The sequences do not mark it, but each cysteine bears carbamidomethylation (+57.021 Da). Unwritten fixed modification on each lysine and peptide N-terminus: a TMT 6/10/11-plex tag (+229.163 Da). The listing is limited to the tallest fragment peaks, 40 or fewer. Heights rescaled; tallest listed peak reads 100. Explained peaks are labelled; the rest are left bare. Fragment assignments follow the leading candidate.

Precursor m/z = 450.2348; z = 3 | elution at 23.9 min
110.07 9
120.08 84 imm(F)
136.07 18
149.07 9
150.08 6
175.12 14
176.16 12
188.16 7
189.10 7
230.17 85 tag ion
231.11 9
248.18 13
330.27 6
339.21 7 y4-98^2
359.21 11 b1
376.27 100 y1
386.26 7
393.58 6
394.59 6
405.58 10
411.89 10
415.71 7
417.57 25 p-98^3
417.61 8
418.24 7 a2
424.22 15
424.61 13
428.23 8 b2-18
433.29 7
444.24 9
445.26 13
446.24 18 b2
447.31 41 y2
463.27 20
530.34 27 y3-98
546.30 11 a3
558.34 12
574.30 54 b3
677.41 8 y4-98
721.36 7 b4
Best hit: ESQFT[Phospho]AK [99%]
Formula: C51[13C]8H96N11[15N]2O20P
Calculated mass: 1347.6841 Da
Precursor error: -1.2 ppm
Explained intensity: 66%
Cleavages seen: 6 of 6
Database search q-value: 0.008
Source protein: Stage 0 sporulation protein A homolog (CA_C0321, Q97M77)
Precursor neutral mass: 1347.683 Da
Residues the ladder does not order: none

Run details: organism=Clostridium acetobutylicum. Experimental condition: medium: P2 fermentation medium. The digest was prepared with trypsin. The fragmentation method was HCD, and the measurements were made on Q Exactive.